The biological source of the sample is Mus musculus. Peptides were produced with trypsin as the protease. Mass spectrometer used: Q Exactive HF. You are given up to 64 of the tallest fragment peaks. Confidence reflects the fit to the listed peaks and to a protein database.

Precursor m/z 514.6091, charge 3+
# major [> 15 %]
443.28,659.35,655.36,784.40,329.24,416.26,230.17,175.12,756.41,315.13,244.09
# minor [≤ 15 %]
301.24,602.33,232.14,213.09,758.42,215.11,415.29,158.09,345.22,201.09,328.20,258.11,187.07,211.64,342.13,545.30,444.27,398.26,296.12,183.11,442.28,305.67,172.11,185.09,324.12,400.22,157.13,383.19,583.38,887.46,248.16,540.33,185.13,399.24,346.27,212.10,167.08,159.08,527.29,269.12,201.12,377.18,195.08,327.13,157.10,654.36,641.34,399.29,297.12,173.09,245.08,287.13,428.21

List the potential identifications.
1. [TMT6plex]-VNPDEVGGEALGR	secure

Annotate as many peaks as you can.
- 443.28: b2
- 659.35: y7
- 655.36: b4
- 784.40: b5
- 329.24: b1
- 416.26: y4
- 230.17: cleaved tag
- 175.12: y1
- 756.41: a5
- 315.13: internal-GGEA
- 244.09: internal-GGE
- 301.24: a1
- 602.33: y6
- 232.14: y2
- 213.09: internal-PD
- 758.42: y8
- 215.11: y2-NH3
- 415.29: a2
- 158.09: y1-NH3
- 345.22: y3
- 201.09: internal-EA
- 328.20: y3-NH3
- 258.11: internal-GEA
- 187.07: internal-GE
- 342.13: internal-PDE
- 545.30: y5
- 185.09: internal-PD-CO
- 324.12: internal-PDE-H2O
- 157.13: internal-AL-CO
- 887.46: y9
- 540.33: b3
- 185.13: internal-AL
- 399.24: y4-NH3
- 212.10: internal-NP
- 159.08: internal-GE-CO
- 527.29: y5-H2O
- 327.13: internal-NPD
- 157.10: internal-VG
- 641.34: y7-H2O
- 173.09: internal-EA-CO
- 245.08: internal-DE

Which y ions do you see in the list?
y1, y2, y3, y4, y5, y6, y7, y8 and y9.